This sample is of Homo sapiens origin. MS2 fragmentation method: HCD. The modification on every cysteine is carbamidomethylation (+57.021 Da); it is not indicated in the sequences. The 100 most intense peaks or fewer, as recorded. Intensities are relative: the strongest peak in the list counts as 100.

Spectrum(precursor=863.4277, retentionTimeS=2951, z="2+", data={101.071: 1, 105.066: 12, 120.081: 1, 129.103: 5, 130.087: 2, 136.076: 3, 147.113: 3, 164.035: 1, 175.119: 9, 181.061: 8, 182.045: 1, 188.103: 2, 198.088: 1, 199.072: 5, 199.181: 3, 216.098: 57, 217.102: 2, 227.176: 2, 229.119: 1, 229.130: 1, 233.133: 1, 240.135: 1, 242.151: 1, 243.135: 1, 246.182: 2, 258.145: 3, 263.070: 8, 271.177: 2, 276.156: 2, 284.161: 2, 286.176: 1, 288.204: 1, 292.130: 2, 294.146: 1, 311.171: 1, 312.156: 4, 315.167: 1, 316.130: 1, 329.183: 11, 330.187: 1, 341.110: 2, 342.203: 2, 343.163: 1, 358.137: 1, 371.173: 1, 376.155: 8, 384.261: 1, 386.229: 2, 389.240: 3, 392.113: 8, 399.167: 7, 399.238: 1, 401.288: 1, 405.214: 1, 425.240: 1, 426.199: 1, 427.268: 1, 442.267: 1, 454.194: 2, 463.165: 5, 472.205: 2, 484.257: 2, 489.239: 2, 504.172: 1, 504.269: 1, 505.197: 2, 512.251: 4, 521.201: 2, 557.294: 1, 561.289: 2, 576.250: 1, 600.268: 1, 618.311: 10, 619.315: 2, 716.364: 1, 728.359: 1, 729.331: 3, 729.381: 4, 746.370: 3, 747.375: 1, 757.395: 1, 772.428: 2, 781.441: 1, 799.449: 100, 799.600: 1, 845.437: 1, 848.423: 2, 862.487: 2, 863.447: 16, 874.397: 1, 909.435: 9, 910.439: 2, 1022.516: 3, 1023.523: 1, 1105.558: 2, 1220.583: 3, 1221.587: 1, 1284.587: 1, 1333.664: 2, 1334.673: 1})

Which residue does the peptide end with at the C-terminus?
Lysine, written K.

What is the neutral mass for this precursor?
It comes to 1724.841 Da, via (m/z − 1.00728) × 2.

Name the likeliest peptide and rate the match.
- SQILDM(ox)IYQGGDLEK, probability 0.99

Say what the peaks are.
b2: 216.098
b3: 329.183
y6: 618.311
y8: 909.435
internal-LDM(ox): 376.155
y1-H2O: 129.103
b2-NH3: 199.072
b3-NH3: 312.156
y1: 147.113
y9: 1022.516
y7: 746.370
y3: 389.240
imm. Y: 136.076
y2-H2O: 258.145
y11-CH4SO: 1220.583
y8 isotope: 910.439
y5: 561.289
b2 isotope: 217.102
y10-CH4SO: 1105.558
internal-ILDM(ox): 489.239
y1-NH3: 130.087
y2: 276.156
y12-CH4SO: 1333.664
internal-ILD: 342.203
y6 isotope: 619.315
a2: 188.103
y4: 504.269
y7-H2O: 728.359
internal-GGDL: 343.163
y11-CH4SO isotope: 1221.587
y11: 1284.587
imm. Q: 101.071
b2-H2O: 198.088
y9 isotope: 1023.523
y7 isotope: 747.375
internal-QGGD: 358.137
b3 isotope: 330.187
b4-NH3: 425.240
internal-IYQ: 405.214
b3-H2O: 311.171
y12-CH4SO isotope: 1334.673
b5: 557.294
b4: 442.267

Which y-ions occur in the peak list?
y1, y2, y3, y4, y5, y6, y7, y8, y9 and y11.